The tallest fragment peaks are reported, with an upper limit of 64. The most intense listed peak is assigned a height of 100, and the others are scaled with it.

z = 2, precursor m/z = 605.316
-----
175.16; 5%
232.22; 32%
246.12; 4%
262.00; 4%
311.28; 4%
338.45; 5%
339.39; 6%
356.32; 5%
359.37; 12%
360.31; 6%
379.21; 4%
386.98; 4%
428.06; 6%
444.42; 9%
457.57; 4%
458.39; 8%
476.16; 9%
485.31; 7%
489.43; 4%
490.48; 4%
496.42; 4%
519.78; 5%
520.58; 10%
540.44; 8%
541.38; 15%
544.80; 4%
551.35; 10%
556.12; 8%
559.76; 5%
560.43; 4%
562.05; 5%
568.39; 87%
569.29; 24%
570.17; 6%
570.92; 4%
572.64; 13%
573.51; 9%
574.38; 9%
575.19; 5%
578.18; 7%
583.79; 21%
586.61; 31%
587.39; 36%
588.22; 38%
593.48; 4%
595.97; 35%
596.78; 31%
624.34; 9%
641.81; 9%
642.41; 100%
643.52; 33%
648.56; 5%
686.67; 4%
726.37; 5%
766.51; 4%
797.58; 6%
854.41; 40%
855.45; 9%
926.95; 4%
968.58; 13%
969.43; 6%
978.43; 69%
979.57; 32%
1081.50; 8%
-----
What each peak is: 175.16 -> y1 +R; 232.22 -> y2 +G; 444.42 -> y4 +PN[+0.9840]; 642.41 -> y6 +PT; 379.21 -> y7++ +D; 854.41 -> y8 +P; 968.58 -> y9 +N; 1081.50 -> y10 +L; 541.38 -> y10++; 356.32 -> b3 +KLN; 568.39 -> b5 +PD; 766.51 -> b7 +PT; 978.43 -> b9 +PN[+0.9840]; 624.34 -> y6-H2O; 338.45 -> b3-H2O; 339.39 -> b3-NH3; 551.35 -> b5-NH3; 540.44 -> a5; 595.97 -> precursor-H2O++; 569.29 -> b5 M+1; 643.52 -> y6 M+1; 855.45 -> y8 M+1; 969.43 -> y9 M+1; 979.57 -> b9 M+1
First choice: KLNPDPTPN[+0.9840]GR
Assignment confidence: 99%
Chemical formula: C51H84N16O18; Share of listed intensity explained: 61%; Cleavages seen: 8 of 10; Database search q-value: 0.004; Source protein: SCO-spondin (CGI_10022621, K1RAN3); Location: 476-486; Species: Magallana gigas; Neutral mass: 1208.617 Da; Order taken from the database: P6-T7, P8-N9

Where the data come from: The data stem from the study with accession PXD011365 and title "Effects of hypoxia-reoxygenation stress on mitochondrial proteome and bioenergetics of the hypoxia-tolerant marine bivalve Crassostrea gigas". Taxonomy: Magallana gigas. Sample conditions: material: gill mitochondria. Digestion of the proteins employed trypsin. The method of fragmentation was CID. Low-resolution MS/MS; allow 0.5 m/z on fragment masses.